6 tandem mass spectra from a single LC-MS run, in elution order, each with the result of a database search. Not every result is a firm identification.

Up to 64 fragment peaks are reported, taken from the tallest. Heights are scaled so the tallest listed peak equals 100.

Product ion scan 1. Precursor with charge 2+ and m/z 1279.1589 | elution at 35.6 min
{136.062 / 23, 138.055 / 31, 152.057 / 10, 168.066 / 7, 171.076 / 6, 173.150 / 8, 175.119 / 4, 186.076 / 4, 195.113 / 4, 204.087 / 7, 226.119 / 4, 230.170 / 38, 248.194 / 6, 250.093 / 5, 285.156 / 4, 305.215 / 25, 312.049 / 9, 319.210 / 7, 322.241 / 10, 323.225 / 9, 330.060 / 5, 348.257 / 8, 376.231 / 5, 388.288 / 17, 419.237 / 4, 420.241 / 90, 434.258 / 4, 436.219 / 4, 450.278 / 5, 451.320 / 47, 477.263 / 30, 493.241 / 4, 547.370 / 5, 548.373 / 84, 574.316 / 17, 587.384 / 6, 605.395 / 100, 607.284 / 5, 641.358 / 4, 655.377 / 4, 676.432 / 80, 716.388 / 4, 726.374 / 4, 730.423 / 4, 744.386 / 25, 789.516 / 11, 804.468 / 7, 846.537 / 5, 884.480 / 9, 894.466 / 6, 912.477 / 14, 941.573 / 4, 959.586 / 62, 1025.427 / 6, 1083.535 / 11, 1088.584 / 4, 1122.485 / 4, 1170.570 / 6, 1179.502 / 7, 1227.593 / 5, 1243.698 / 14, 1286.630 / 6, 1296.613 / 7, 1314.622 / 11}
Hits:
- (+304.21)-DGPP(+15.99)GPAGNSGSP(+15.99)GNP(+15.99)GIAGPK(+304.21) | favoured, 75%
Peaks accounted for:
{136.062 / 23 n/a, 138.055 / 31 n/a, 152.057 / 10 n/a, 168.066 / 7 n/a, 171.076 / 6 internal P(+15.99)G, 173.150 / 8 n/a, 175.119 / 4 n/a, 186.076 / 4 n/a, 195.113 / 4 n/a, 204.087 / 7 n/a, 226.119 / 4 internal GPA, 230.170 / 38 n/a, 248.194 / 6 n/a, 250.093 / 5 n/a, 285.156 / 4 n/a, 305.215 / 25 tag ion, 312.049 / 9 n/a, 319.210 / 7 n/a, 322.241 / 10 n/a, 323.225 / 9 n/a, 330.060 / 5 n/a, 348.257 / 8 n/a, 376.231 / 5 n/a, 388.288 / 17 n/a, 419.237 / 4 n/a, 420.241 / 90 b_1, 434.258 / 4 n/a, 436.219 / 4 internal PP(+15.99)GPA, 450.278 / 5 n/a, 451.320 / 47 y_1, 477.263 / 30 b_2, 493.241 / 4 internal PP(+15.99)GPAG, 547.370 / 5 n/a, 548.373 / 84 y_2, 574.316 / 17 b_3, 587.384 / 6 y_3-18, 605.395 / 100 y_3, 607.284 / 5 n/a, 641.358 / 4 n/a, 655.377 / 4 n/a, 676.432 / 80 y_4, 716.388 / 4 a_5, 726.374 / 4 b_5-18, 730.423 / 4 n/a, 744.386 / 25 b_5, 789.516 / 11 y_5, 804.468 / 7 n/a, 846.537 / 5 y_6, 884.480 / 9 a_7, 894.466 / 6 b_7-18, 912.477 / 14 b_7, 941.573 / 4 n/a, 959.586 / 62 y_7, 1025.427 / 6 n/a, 1083.535 / 11 b_9, 1088.584 / 4 n/a, 1122.485 / 4 n/a, 1170.570 / 6 b_10, 1179.502 / 7 n/a, 1227.593 / 5 b_11, 1243.698 / 14 y_10, 1286.630 / 6 a_12, 1296.613 / 7 b_12-18, 1314.622 / 11 b_12}

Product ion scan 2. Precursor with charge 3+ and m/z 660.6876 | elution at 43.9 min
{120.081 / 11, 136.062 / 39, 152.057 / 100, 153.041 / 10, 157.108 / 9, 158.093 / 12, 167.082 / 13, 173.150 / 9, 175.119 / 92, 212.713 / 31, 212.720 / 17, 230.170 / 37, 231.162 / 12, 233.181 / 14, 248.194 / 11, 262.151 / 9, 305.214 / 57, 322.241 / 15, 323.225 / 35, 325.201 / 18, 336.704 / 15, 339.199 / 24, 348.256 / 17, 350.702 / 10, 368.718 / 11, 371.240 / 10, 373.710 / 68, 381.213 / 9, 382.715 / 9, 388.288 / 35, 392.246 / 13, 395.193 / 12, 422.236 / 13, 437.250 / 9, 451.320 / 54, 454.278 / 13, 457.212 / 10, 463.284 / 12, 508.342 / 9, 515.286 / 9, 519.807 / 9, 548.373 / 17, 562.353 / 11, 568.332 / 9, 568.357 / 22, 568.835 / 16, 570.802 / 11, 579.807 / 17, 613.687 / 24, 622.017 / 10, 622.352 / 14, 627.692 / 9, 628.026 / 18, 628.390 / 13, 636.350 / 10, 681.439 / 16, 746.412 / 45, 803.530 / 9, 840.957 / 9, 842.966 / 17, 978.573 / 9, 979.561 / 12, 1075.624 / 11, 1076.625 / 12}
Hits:
- (+304.21)-RSES(+79.97)PPAELPSLRR selected as M+1 | favoured, 75%
Peaks accounted for:
{120.081 / 11 n/a, 136.062 / 39 n/a, 152.057 / 100 n/a, 153.041 / 10 n/a, 157.108 / 9 y_1-18, 158.093 / 12 y_1-17, 167.082 / 13 n/a, 173.150 / 9 n/a, 175.119 / 92 y_1, 212.713 / 31 n/a, 212.720 / 17 n/a, 230.170 / 37 n/a, 231.162 / 12 b_1(2+), 233.181 / 14 n/a, 248.194 / 11 n/a, 262.151 / 9 n/a, 305.214 / 57 tag ion, 322.241 / 15 n/a, 323.225 / 35 n/a, 325.201 / 18 n/a, 336.704 / 15 n/a, 339.199 / 24 b_3(2+), 348.256 / 17 n/a, 350.702 / 10 n/a, 368.718 / 11 n/a, 371.240 / 10 y_6(2+), 373.710 / 68 b_4-98(2+), 381.213 / 9 n/a, 382.715 / 9 n/a, 388.288 / 35 n/a, 392.246 / 13 n/a, 395.193 / 12 internal PPAE, 422.236 / 13 b_5-98(2+), 437.250 / 9 n/a, 451.320 / 54 n/a, 454.278 / 13 internal PSLR, 457.212 / 10 n/a, 463.284 / 12 n/a, 508.342 / 9 n/a, 515.286 / 9 n/a, 519.807 / 9 y_9(2+), 548.373 / 17 n/a, 562.353 / 11 n/a, 568.332 / 9 y_10(2+), 568.357 / 22 n/a, 568.835 / 16 y_10(2+) iso1, 570.802 / 11 b_8-98(2+), 579.807 / 17 n/a, 613.687 / 24 n/a, 622.017 / 10 n/a, 622.352 / 14 n/a, 627.692 / 9 precursor-98(3+), 628.026 / 18 precursor-98(3+) iso1, 628.390 / 13 y_5, 636.350 / 10 n/a, 681.439 / 16 n/a, 746.412 / 45 b_4-98, 803.530 / 9 n/a, 840.957 / 9 n/a, 842.966 / 17 n/a, 978.573 / 9 n/a, 979.561 / 12 n/a, 1075.624 / 11 n/a, 1076.625 / 12 n/a}

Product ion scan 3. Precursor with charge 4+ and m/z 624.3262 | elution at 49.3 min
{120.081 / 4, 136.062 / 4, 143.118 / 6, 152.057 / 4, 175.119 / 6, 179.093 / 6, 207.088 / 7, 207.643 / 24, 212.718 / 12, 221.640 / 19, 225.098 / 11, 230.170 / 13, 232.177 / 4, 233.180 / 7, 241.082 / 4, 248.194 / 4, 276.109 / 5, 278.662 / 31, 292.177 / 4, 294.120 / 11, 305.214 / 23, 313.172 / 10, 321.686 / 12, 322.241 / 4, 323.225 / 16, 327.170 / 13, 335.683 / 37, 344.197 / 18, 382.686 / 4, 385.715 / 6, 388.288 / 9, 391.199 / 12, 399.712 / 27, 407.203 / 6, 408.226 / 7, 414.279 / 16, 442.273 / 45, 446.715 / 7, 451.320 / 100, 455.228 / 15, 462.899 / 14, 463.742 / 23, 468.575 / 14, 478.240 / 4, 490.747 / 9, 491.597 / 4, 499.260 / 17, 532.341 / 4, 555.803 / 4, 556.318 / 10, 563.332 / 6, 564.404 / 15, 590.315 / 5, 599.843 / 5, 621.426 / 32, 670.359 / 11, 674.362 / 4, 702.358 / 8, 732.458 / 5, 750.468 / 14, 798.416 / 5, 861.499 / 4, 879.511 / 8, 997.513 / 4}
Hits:
- (+304.21)-HNNQQALS(+79.97)HSIEEGLK(+304.21) selected as M+1 | favoured, 70%
- (+304.21)-HNNQQALSHS(+79.97)IEEGLK(+304.21) selected as M+1 | outside chance, 30%
The fragments leave the site open.
Peaks accounted for (first sequence):
{120.081 / 4 n/a, 136.062 / 4 n/a, 143.118 / 6 n/a, 152.057 / 4 n/a, 175.119 / 6 n/a, 179.093 / 6 n/a, 207.088 / 7 internal HS-18, 207.643 / 24 n/a, 212.718 / 12 n/a, 221.640 / 19 b_1(2+), 225.098 / 11 internal HS, 230.170 / 13 n/a, 232.177 / 4 n/a, 233.180 / 7 n/a, 241.082 / 4 n/a, 248.194 / 4 n/a, 276.109 / 5 n/a, 278.662 / 31 b_2(2+), 292.177 / 4 n/a, 294.120 / 11 n/a, 305.214 / 23 tag ion, 313.172 / 10 n/a, 321.686 / 12 n/a, 322.241 / 4 n/a, 323.225 / 16 n/a, 327.170 / 13 b_3-17(2+), 335.683 / 37 b_3(2+), 344.197 / 18 n/a, 382.686 / 4 n/a, 385.715 / 6 n/a, 388.288 / 9 n/a, 391.199 / 12 b_4-17(2+), 399.712 / 27 b_4(2+), 407.203 / 6 n/a, 408.226 / 7 n/a, 414.279 / 16 a_1, 442.273 / 45 b_1, 446.715 / 7 n/a, 451.320 / 100 y_1, 455.228 / 15 b_5-17(2+), 462.899 / 14 n/a, 463.742 / 23 b_5(2+), 468.575 / 14 n/a, 478.240 / 4 n/a, 490.747 / 9 b_6-17(2+), 491.597 / 4 n/a, 499.260 / 17 b_6(2+), 532.341 / 4 n/a, 555.803 / 4 b_7(2+), 556.318 / 10 b_2, 563.332 / 6 n/a, 564.404 / 15 y_2, 590.315 / 5 b_8-98(2+), 599.843 / 5 y_8-18(2+), 621.426 / 32 y_3, 670.359 / 11 b_3, 674.362 / 4 n/a, 702.358 / 8 b_10-98(2+), 732.458 / 5 y_4-18, 750.468 / 14 y_4, 798.416 / 5 b_4, 861.499 / 4 y_5-18, 879.511 / 8 y_5, 997.513 / 4 b_6}

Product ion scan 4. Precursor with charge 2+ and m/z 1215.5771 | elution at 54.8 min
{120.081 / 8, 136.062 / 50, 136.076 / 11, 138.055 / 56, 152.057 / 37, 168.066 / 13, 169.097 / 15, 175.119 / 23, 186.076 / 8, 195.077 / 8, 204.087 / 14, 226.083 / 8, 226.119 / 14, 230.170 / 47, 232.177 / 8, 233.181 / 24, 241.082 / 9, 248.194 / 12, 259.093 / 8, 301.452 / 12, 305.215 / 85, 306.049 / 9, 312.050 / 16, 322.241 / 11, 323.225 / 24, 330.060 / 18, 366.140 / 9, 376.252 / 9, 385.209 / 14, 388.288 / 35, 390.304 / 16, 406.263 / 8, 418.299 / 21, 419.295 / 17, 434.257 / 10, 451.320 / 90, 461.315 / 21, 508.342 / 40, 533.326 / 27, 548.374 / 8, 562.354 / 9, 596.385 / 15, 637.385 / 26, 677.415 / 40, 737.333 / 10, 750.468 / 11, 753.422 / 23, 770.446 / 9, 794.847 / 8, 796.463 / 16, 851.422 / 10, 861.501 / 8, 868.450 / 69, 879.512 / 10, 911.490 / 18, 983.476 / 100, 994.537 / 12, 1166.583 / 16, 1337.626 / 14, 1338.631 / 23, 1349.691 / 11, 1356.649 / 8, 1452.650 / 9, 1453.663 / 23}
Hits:
- (+304.21)-RYEDDGIS(+79.97)DDEIEGK(+304.21) selected as M+1 | secure, 99%
Mods: a TMTpro tag on the N-terminus, phosphorylation on S8 and a TMTpro tag on K15; Molecular formula: C87[13C]14H160N21[15N]4O41P; Residues the ladder does not order: Y2-E3, G6-D9
Peaks accounted for:
{120.081 / 8 n/a, 136.062 / 50 n/a, 136.076 / 11 imm Y, 138.055 / 56 n/a, 152.057 / 37 n/a, 168.066 / 13 n/a, 169.097 / 15 n/a, 175.119 / 23 n/a, 186.076 / 8 n/a, 195.077 / 8 n/a, 204.087 / 14 n/a, 226.083 / 8 n/a, 226.119 / 14 n/a, 230.170 / 47 n/a, 232.177 / 8 n/a, 233.181 / 24 n/a, 241.082 / 9 n/a, 248.194 / 12 n/a, 259.093 / 8 n/a, 301.452 / 12 n/a, 305.215 / 85 tag ion, 306.049 / 9 n/a, 312.050 / 16 n/a, 322.241 / 11 n/a, 323.225 / 24 n/a, 330.060 / 18 n/a, 366.140 / 9 n/a, 376.252 / 9 n/a, 385.209 / 14 n/a, 388.288 / 35 n/a, 390.304 / 16 n/a, 406.263 / 8 n/a, 418.299 / 21 n/a, 419.295 / 17 n/a, 434.257 / 10 n/a, 451.320 / 90 y_1, 461.315 / 21 b_1, 508.342 / 40 y_2, 533.326 / 27 n/a, 548.374 / 8 n/a, 562.354 / 9 n/a, 596.385 / 15 a_2, 637.385 / 26 y_3, 677.415 / 40 n/a, 737.333 / 10 n/a, 750.468 / 11 y_4, 753.422 / 23 b_3, 770.446 / 9 n/a, 794.847 / 8 n/a, 796.463 / 16 n/a, 851.422 / 10 b_4-17, 861.501 / 8 y_5-18, 868.450 / 69 b_4, 879.512 / 10 y_5, 911.490 / 18 n/a, 983.476 / 100 b_5, 994.537 / 12 y_6, 1166.583 / 16 n/a, 1337.626 / 14 b_9-98, 1338.631 / 23 b_9-98 iso1, 1349.691 / 11 n/a, 1356.649 / 8 n/a, 1452.650 / 9 b_10-98, 1453.663 / 23 b_10-98 iso1}

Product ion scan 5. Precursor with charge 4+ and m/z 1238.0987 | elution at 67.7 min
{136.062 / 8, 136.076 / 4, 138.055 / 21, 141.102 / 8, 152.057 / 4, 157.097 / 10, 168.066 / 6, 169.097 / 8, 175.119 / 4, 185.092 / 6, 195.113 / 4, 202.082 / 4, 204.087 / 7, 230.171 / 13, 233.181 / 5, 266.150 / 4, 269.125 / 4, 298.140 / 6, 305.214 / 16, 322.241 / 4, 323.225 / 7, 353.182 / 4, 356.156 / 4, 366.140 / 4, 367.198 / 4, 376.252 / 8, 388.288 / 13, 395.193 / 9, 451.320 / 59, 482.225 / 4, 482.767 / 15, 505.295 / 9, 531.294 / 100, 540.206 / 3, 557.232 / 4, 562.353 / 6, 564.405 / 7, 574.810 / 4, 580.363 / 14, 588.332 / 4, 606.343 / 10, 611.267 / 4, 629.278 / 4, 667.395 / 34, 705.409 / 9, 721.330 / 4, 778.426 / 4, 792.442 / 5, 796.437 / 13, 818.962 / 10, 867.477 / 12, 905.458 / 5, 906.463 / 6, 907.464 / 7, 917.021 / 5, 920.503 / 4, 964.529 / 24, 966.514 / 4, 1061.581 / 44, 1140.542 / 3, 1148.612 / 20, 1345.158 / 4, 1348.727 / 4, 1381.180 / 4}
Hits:
- (+304.21)-AETVSQSQK(+304.21)S(+79.97)PVSNYSEC(+57.02)DAPGNSNSSVSISPPAESEK(+304.21) selected as M+2 | uncertain, 55%
- (+304.21)-AETVSQS(+79.97)QK(+304.21)SPVSNYSEC(+57.02)DAPGNSNSSVSISPPAESEK(+304.21) selected as M+2 | outside chance, 20%
- (+304.21)-AETVSQS(+79.97)QK(+304.21)SPVSN(+0.98)YSEC(+57.02)DAPGNSNSSVSISPPAESEK(+304.21) selected as M+1 | outside chance, 5%
Peaks accounted for (first sequence):
{136.062 / 8 n/a, 136.076 / 4 imm Y, 138.055 / 21 n/a, 141.102 / 8 internal AP-28, 152.057 / 4 n/a, 157.097 / 10 internal SP-28, 168.066 / 6 n/a, 169.097 / 8 internal AP, 175.119 / 4 n/a, 185.092 / 6 internal SP, 195.113 / 4 internal PP, 202.082 / 4 internal SN, 204.087 / 7 n/a, 230.171 / 13 n/a, 233.181 / 5 n/a, 266.150 / 4 internal PPA, 269.125 / 4 internal PGN, 298.140 / 6 internal PAE, 305.214 / 16 tag ion, 322.241 / 4 n/a, 323.225 / 7 n/a, 353.182 / 4 internal SPPA, 356.156 / 4 internal PGNS, 366.140 / 4 n/a, 367.198 / 4 n/a, 376.252 / 8 b_1, 388.288 / 13 n/a, 395.193 / 9 internal PPAE, 451.320 / 59 y_1, 482.225 / 4 internal PPAES, 482.767 / 15 y_6(2+), 505.295 / 9 b_2, 531.294 / 100 y_7(2+), 540.206 / 3 n/a, 557.232 / 4 internal PGNSNS, 562.353 / 6 y_2-18, 564.405 / 7 n/a, 574.810 / 4 y_8(2+), 580.363 / 14 y_2, 588.332 / 4 b_3-18, 606.343 / 10 b_3, 611.267 / 4 internal PPAESE, 629.278 / 4 n/a, 667.395 / 34 y_3, 705.409 / 9 b_4, 721.330 / 4 n/a, 778.426 / 4 y_4-18, 792.442 / 5 b_5, 796.437 / 13 y_4, 818.962 / 10 b_10-98(2+), 867.477 / 12 y_5, 905.458 / 5 n/a, 906.463 / 6 n/a, 907.464 / 7 b_11-18(2+), 917.021 / 5 b_12-98(2+), 920.503 / 4 b_6, 964.529 / 24 y_6, 966.514 / 4 n/a, 1061.581 / 44 y_7, 1140.542 / 3 n/a, 1148.612 / 20 y_8, 1345.158 / 4 n/a, 1348.727 / 4 y_10, 1381.180 / 4 n/a}

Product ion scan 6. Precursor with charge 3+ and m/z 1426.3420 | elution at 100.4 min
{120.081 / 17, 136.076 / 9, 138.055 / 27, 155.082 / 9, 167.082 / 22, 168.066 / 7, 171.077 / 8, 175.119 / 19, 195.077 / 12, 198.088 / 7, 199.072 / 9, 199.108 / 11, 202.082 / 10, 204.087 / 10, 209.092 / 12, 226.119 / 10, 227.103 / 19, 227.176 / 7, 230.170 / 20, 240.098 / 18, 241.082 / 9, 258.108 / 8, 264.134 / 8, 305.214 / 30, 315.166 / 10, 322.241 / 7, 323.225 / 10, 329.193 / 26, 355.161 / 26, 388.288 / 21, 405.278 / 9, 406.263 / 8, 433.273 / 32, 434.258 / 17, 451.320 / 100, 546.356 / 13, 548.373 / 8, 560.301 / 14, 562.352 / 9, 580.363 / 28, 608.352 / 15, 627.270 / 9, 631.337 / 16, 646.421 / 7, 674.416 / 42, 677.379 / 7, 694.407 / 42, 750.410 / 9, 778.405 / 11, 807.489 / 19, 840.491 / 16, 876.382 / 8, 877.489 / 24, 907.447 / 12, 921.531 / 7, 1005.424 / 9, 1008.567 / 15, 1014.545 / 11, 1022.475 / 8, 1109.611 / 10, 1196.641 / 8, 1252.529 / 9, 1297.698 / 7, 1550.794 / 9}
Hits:
- (+304.21)-EGS(+79.97)AFEDDDM(+15.99)LVSTSASNLLLEPEQSTSNLNEK(+304.21) selected as M+2 | probable, 90%
- (+304.21)-EGS(+79.97)AFEDDDM(+15.99)LVSTSASN(+0.98)LLLEPEQSTSNLNEK(+304.21) selected as M+1 | outside chance, 5%
The 1 Da shift has two readings: isotope or deamidation.
Mods: a TMTpro tag on the N-terminus, phosphorylation on S3, oxidation on M10 and a TMTpro tag on K33; Molecular formula: C164[13C]14H287N40[15N]4O72PS; Residues the ladder does not order: G2-F5, D7-E22, P23-Q25
Peaks accounted for (first sequence):
{120.081 / 17 imm F, 136.076 / 9 n/a, 138.055 / 27 n/a, 155.082 / 9 n/a, 167.082 / 22 n/a, 168.066 / 7 n/a, 171.077 / 8 n/a, 175.119 / 19 n/a, 195.077 / 12 n/a, 198.088 / 7 n/a, 199.072 / 9 n/a, 199.108 / 11 n/a, 202.082 / 10 n/a, 204.087 / 10 n/a, 209.092 / 12 n/a, 226.119 / 10 n/a, 227.103 / 19 n/a, 227.176 / 7 n/a, 230.170 / 20 n/a, 240.098 / 18 n/a, 241.082 / 9 n/a, 258.108 / 8 n/a, 264.134 / 8 n/a, 305.214 / 30 tag ion, 315.166 / 10 internal SNL, 322.241 / 7 n/a, 323.225 / 10 n/a, 329.193 / 26 n/a, 355.161 / 26 internal PEQ, 388.288 / 21 n/a, 405.278 / 9 n/a, 406.263 / 8 a_1, 433.273 / 32 n/a, 434.258 / 17 b_1, 451.320 / 100 y_1, 546.356 / 13 n/a, 548.373 / 8 n/a, 560.301 / 14 b_3-98, 562.352 / 9 y_2-18, 580.363 / 28 y_2, 608.352 / 15 n/a, 627.270 / 9 n/a, 631.337 / 16 b_4-98, 646.421 / 7 n/a, 674.416 / 42 n/a, 677.379 / 7 y_3-17, 694.407 / 42 y_3, 750.410 / 9 n/a, 778.405 / 11 b_5-98, 807.489 / 19 y_4, 840.491 / 16 n/a, 876.382 / 8 b_5, 877.489 / 24 n/a, 907.447 / 12 b_6-98, 921.531 / 7 y_5, 1005.424 / 9 b_6, 1008.567 / 15 y_6, 1014.545 / 11 n/a, 1022.475 / 8 b_7-98, 1109.611 / 10 y_7, 1196.641 / 8 y_8, 1252.529 / 9 b_9-98, 1297.698 / 7 n/a, 1550.794 / 9 y_11}

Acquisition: The origin of the sample is Mus musculus. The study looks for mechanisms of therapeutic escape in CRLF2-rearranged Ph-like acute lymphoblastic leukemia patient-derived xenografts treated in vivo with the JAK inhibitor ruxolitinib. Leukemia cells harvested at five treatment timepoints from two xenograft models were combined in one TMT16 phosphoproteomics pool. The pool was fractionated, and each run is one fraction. Cells were lysed, digested, desalted and labelled with TMT16, then pooled. The pool was separated by high-pH HPLC into 40 fractions concatenated to 20. Phosphopeptides were enriched with TiO2 and analysed on a Q Exactive HF. Sample conditions: run type: fraction series; material: leukemia cells from xenograft; health: CRLF2-rearranged Ph-like B-cell acute lymphoblastic leukemia; treatment: ruxolitinib in vivo; extract: TiO2 phosphopeptide enrichment; mixed channels: ruxolitinib 0, 3, 7, 28, 56 days in two xenograft models; fraction: 7. Digestion protease: trypsin. Instrument: Q Exactive HF; fragmentation: HCD.